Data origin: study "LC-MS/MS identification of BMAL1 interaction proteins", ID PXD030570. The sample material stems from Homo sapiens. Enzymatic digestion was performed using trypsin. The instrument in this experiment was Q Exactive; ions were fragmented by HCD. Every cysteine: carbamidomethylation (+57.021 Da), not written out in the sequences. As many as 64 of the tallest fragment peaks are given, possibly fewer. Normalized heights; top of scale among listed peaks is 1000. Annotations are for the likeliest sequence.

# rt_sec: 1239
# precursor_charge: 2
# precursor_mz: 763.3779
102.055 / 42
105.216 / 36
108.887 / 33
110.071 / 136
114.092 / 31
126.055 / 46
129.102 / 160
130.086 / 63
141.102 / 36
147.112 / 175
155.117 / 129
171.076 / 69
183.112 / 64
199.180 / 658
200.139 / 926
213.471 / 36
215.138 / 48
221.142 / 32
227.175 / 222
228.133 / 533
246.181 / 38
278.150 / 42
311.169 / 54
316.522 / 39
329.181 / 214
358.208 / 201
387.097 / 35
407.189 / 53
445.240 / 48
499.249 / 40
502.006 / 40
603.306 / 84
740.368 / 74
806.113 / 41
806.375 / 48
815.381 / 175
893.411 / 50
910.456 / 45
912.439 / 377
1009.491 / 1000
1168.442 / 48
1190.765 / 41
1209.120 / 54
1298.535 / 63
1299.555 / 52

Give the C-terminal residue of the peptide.
That is lysine (K).

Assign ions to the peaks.
1009.49 = y11; 200.14 = a2; 228.13 = b2; 912.44 = y10; 329.18 = b3; 358.21 = y4; 815.38 = y9; 147.11 = y1; 129.10 = y1-H2O; 603.31 = y7; 130.09 = y1-NH3; 311.17 = b3-H2O; 407.19 = internal PPPD; 445.24 = y5; 215.14 = internal IT; 499.25 = b5-H2O

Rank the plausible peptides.
NITSTPPPDASSPGGK
Assignment confidence: 99%
Other candidates: nothing close